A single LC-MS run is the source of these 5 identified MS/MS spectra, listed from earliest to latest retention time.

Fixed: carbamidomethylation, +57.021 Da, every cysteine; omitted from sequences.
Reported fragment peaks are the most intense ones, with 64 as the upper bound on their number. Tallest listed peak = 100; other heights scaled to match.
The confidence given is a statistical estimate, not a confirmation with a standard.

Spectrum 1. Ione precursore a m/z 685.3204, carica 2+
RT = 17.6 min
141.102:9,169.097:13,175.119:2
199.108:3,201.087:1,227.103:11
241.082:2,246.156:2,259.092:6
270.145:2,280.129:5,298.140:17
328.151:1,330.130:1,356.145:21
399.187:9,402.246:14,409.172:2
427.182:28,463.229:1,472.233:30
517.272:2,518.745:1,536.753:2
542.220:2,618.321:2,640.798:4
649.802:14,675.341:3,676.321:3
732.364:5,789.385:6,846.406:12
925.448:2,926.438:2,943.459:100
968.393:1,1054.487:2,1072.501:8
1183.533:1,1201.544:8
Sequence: APEEPGGGGTDGVAR (almost certain)
Molecular formula: C55H88N18O23
Neutral mass: 1368.626 Da
Peak identities: 175.12 y1; 246.16 y2; 402.25 y4; 517.27 y5; 618.32 y6; 675.34 y7; 732.36 y8; 789.39 y9; 846.41 y10; 943.46 y11; 472.23 y11 2+; 1072.50 y12; 536.75 y12 2+; 1201.54 y13; 649.80 y14 2+; 169.10 b2; 298.14 b3; 427.18 b4; 968.39 b11; 925.45 y11-H2O; 926.44 y11-NH3; 463.23 y11-H2O 2+; 1054.49 y12-H2O; 1183.53 y13-H2O; 640.80 y14-H2O 2+; 280.13 b3-H2O; 409.17 b4-H2O; 141.10 a2; 270.15 a3; 399.19 a4; 676.32 precursor-H2O 2+; 199.11 int PE-CO; 227.10 int PE; 241.08 int EE-H2O; 259.09 int EE; 356.15 int PEE

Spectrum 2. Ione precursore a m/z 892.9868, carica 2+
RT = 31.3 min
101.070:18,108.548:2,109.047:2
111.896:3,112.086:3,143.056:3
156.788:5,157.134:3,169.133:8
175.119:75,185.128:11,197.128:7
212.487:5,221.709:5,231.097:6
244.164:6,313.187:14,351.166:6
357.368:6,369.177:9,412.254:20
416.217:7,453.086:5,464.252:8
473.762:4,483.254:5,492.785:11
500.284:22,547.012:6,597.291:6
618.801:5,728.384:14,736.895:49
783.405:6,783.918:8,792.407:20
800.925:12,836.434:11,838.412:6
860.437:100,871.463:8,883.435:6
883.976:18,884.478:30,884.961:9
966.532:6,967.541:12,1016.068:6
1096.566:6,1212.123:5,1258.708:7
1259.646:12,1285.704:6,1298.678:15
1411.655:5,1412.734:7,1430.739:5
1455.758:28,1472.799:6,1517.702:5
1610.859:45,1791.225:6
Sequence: LAQPVYETVQRPLDR (highly likely)
Molecular formula: C79H129N23O24
Neutral mass: 1783.959 Da
Peak identities: 175.12 y1; 500.28 y4; 492.79 y8 2+; 1472.80 y12; 736.90 y12 2+; 800.93 y13 2+; 836.43 y14 2+; 185.13 b2; 313.19 b3; 1285.70 b11; 1610.86 b14; 483.25 y4-NH3; 966.53 y8-H2O; 967.54 y8-NH3; 1096.57 y9-NH3; 1259.65 y10-NH3; 1455.76 y12-NH3; 728.38 y12-NH3 2+; 792.41 y13-NH3 2+; 783.41 b7-H2O; 157.13 a2; 883.98 precursor-H2O 2+; 884.48 precursor-NH3 2+; 169.13 int PV-CO; 197.13 int PV; 231.10 int ET; 101.07 immonium Q; 112.09 immonium R-NH3

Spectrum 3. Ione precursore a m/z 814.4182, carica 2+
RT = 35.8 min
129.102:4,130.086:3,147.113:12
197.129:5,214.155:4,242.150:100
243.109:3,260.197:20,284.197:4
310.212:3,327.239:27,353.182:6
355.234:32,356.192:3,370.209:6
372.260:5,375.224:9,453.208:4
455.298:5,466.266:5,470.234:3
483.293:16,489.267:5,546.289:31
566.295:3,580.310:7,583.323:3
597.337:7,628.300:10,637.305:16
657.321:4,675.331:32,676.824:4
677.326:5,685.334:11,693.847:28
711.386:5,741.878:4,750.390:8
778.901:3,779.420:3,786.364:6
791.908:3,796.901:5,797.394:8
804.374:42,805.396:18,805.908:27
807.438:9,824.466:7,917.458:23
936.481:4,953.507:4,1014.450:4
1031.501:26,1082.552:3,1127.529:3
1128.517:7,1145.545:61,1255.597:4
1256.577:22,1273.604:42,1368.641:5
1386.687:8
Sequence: AGLLQNNLEEGNDLK (almost certain)
Molecular formula: C68H114N20O26
Neutral mass: 1626.822 Da
Peak identities: 147.11 y1; 260.20 y2; 375.22 y3; 489.27 y4; 546.29 y5; 675.33 y6; 804.37 y7; 917.46 y8; 1031.50 y9; 1145.55 y10; 1273.60 y11; 637.31 y11 2+; 1386.69 y12; 693.85 y12 2+; 750.39 y13 2+; 778.90 y14 2+; 242.15 b3; 355.23 b4; 483.29 b5; 597.34 b6; 711.39 b7; 824.47 b8; 953.51 b9; 1082.55 b10; 1368.64 b13; 129.10 y1-H2O; 130.09 y1-NH3; 657.32 y6-H2O; 786.36 y7-H2O; 1127.53 y10-H2O; 1128.52 y10-NH3; 1255.60 y11-H2O; 1256.58 y11-NH3; 628.30 y11-H2O 2+; 685.33 y12-NH3 2+; 741.88 y13-NH3 2+; 466.27 b5-NH3; 580.31 b6-NH3; 807.44 b8-NH3; 936.48 b9-NH3; 214.16 a3; 327.24 a4; 455.30 a5; 805.91 precursor-NH3 2+; 243.11 int QN; 284.20 int GLL; 356.19 int LQN; 470.23 int LQNN

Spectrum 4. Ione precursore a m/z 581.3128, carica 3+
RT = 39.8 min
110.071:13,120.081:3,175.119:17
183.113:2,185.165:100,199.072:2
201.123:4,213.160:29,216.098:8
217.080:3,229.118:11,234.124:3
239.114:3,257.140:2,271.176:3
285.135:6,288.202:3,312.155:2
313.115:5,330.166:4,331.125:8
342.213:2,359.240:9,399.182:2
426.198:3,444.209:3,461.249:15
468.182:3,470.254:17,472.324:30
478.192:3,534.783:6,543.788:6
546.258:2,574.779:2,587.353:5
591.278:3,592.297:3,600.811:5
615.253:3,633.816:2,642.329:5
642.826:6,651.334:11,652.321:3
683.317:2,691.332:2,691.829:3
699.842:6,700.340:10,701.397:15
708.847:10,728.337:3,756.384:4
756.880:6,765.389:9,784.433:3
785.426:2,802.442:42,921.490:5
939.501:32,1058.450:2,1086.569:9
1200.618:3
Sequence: LVIDTNFHTNDIAIR (almost certain)
Molecular formula: C77H124N22O24
Neutral mass: 1740.917 Da
Peak identities: 175.12 y1; 288.20 y2; 359.24 y3; 472.32 y4; 587.35 y5; 701.40 y6; 802.44 y7; 939.50 y8; 470.25 y8 2+; 1086.57 y9; 543.79 y9 2+; 1200.62 y10; 600.81 y10 2+; 651.33 y11 2+; 708.85 y12 2+; 765.39 y13 2+; 213.16 b2; 271.18 y2-NH3; 342.21 y3-NH3; 784.43 y7-H2O; 921.49 y8-H2O; 461.25 y8-H2O 2+; 534.78 y9-H2O 2+; 592.30 y10-NH3 2+; 642.33 y11-H2O 2+; 642.83 y11-NH3 2+; 699.84 y12-H2O 2+; 700.34 y12-NH3 2+; 756.38 y13-H2O 2+; 756.88 y13-NH3 2+; 785.43 b7-H2O; 185.17 a2; 199.07 int DT-H2O; 201.12 int ID-CO; 216.10 int TN; 217.08 int DT; 229.12 int ID; 239.11 int HT; 257.14 int FH-CO; 285.14 int FH; 312.16 int IDT-H2O; 313.12 int DTN-H2O; 330.17 int IDT; 331.13 int DTN; 444.21 int IDTN; 468.18 int HTND; 478.19 int DTNF; 110.07 immonium H; 120.08 immonium F

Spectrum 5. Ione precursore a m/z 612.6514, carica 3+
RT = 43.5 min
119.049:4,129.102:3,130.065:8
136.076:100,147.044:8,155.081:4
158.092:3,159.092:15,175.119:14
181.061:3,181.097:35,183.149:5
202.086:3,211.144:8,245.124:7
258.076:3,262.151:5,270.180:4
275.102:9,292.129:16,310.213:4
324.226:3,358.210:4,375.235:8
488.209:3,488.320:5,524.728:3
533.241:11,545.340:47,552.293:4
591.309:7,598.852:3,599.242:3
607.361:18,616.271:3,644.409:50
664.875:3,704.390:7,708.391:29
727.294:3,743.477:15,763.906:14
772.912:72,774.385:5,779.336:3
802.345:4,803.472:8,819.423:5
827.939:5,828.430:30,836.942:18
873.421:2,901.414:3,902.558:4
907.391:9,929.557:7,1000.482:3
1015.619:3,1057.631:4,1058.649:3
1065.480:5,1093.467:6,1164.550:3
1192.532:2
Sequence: YQESDRQWVVGLLSR (almost certain)
Molecular formula: C81H126N24O25
Neutral mass: 1834.932 Da
Peak identities: 175.12 y1; 262.15 y2; 375.24 y3; 488.32 y4; 545.34 y5; 644.41 y6; 743.48 y7; 929.56 y8; 607.36 y10 2+; 664.88 y11 2+; 708.39 y12 2+; 772.91 y13 2+; 836.94 y14 2+; 292.13 b2; 779.34 b6; 907.39 b7; 1093.47 b8; 1192.53 b9; 158.09 y1-NH3; 245.12 y2-NH3; 358.21 y3-NH3; 598.85 y10-NH3 2+; 763.91 y13-H2O 2+; 827.94 y14-H2O 2+; 828.43 y14-NH3 2+; 275.10 b2-NH3; 1065.48 a8; 1164.55 a9; 270.18 int VGL; 488.21 int ESDR; 136.08 immonium Y; 159.09 immonium W

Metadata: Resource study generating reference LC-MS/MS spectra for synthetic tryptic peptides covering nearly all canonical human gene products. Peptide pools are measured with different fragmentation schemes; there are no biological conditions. The sample: run type: standard. Method used for fragmentation: HCD. No biological sample was used; the peptides were synthesised.